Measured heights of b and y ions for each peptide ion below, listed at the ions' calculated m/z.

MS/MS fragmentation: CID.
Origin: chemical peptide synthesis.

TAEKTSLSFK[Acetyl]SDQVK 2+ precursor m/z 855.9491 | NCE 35
246.181 10 y2
302.135 90 b3
374.240 150 y3
409.716 20 b8(2+)
430.230 160 b4
483.251 10 b9(2+)
489.267 120 y4
490.756 30 y8(2+)
531.277 260 b5
547.298 20 y9(2+)
576.299 360 y5
611.819 120 b11(2+)
618.309 130 b6
669.333 10 b12(2+)
705.385 509 y12(2+)
731.393 350 b7
733.362 30 b13(2+)
746.404 330 y6
769.907 410 y13(2+)
782.896 60 b14(2+)
805.425 50 y14(2+)
818.425 210 b8
893.473 370 y7
965.494 140 b9
980.505 999 y8
1093.589 330 y9
1135.599 220 b10
1180.621 789 y10
1222.631 70 b11
1281.668 789 y11
1337.658 330 b12
1409.763 60 y12
1465.717 60 b13
1538.806 60 y13
1564.785 90 b14

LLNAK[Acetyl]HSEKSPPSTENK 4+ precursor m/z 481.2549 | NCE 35
227.175 90 b2
261.156 20 y2
341.218 10 b3
386.695 30 y7(2+)
412.255 10 b4
416.563 30 b11(3+)
430.211 10 y8(2+)
448.914 40 b12(3+)
468.251 30 b8(2+)
491.246 20 y4
504.255 10 y13(3+)
511.607 20 b14(3+)
527.934 50 y14(3+)
554.621 100 b15(3+)
565.948 999 y15(3+)
578.278 20 y5
592.636 10 b16(3+)
602.296 20 y11(2+)
603.643 200 y16(3+)
670.826 10 y12(2+)
672.867 20 b12(2+)
675.331 20 y6
772.384 10 y7

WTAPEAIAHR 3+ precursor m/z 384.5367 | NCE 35
156.593 30 y2(2+)
175.119 210 y1
192.111 100 y3(2+)
248.653 230 y4(2+)
284.172 370 y5(2+)
288.134 220 b2
312.178 190 y2
348.693 60 y6(2+)
359.171 20 b3
383.215 190 y3
397.219 470 y7(2+)
432.738 999 y8(2+)
483.262 589 y9(2+)
489.246 110 b9(2+)
496.299 140 y4
567.336 90 y5
585.267 50 b5
656.304 110 b6
769.388 20 b7
793.432 20 y7

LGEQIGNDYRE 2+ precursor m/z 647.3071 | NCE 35
300.155 70 b3
304.162 50 y2
428.214 160 b4
433.704 20 y7(2+)
467.225 320 y3
497.733 40 y8(2+)
541.298 210 b5
562.254 30 y9(2+)
573.781 170 b10(2+)
582.252 150 y4
590.765 30 y10(2+)
598.320 40 b6
696.295 130 y5
712.362 20 b7
753.316 999 y6
827.389 150 b8
866.400 310 y7
990.453 20 b9
994.459 90 y8
1180.523 30 y10

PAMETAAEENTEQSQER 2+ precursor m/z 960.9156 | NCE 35
300.138 25 b3
304.162 25 y2
429.180 150 b4
432.220 100 y3
519.252 300 y4
530.228 75 b5
601.265 150 b6
647.311 549 y5
672.302 150 b7
776.353 300 y6
801.345 375 b8
811.350 75 y14(2+)
877.401 450 y7
912.389 100 y16(2+)
930.387 500 b9
991.444 549 y8
1044.430 125 b10
1120.487 999 y9
1145.478 100 b11
1249.529 924 y10
1274.521 275 b12
1320.566 774 y11
1391.603 500 y12
1402.579 150 b13
1489.611 75 b14
1492.651 200 y13
1617.670 50 b15
1621.694 75 y14
1746.712 275 b16

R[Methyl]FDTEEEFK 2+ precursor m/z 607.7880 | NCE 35
276.637 20 y4(2+)
294.181 360 y2
318.192 10 b2
423.224 60 y3
433.219 200 b3
534.267 60 b4
534.735 10 b8(2+)
552.266 110 y4
663.310 180 b5
782.357 200 y6
792.352 250 b6
897.384 20 y7
921.395 999 b7
1044.452 40 y8
1068.463 310 b8

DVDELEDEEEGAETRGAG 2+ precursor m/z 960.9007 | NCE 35
360.199 60 y4
459.172 40 b4
461.247 190 y5
572.256 110 b5
590.289 290 y6
661.326 100 y7
701.299 100 b6
718.348 340 y8
731.818 20 y14(2+)
796.340 30 y15(2+)
816.326 100 b7
847.390 220 y9
853.853 40 y16(2+)
859.355 250 b15(2+)
887.866 170 b16(2+)
903.387 80 y17(2+)
923.385 999 b17(2+)
945.368 110 b8
976.433 120 y10
1074.411 140 b9
1105.476 80 y11
1203.453 210 b10
1220.503 180 y12
1260.475 50 b11
1331.512 240 b12
1349.545 120 y13
1460.555 120 b13
1462.629 70 y14
1561.602 40 b14
1717.703 20 b15

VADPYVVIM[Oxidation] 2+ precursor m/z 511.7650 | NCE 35
166.053 130 y1
279.137 330 y2
286.140 30 b3
378.206 689 y3
477.274 50 y4
546.256 60 b5
645.324 999 b6
737.390 60 y6
744.393 480 b7
852.417 30 y7
857.477 200 b8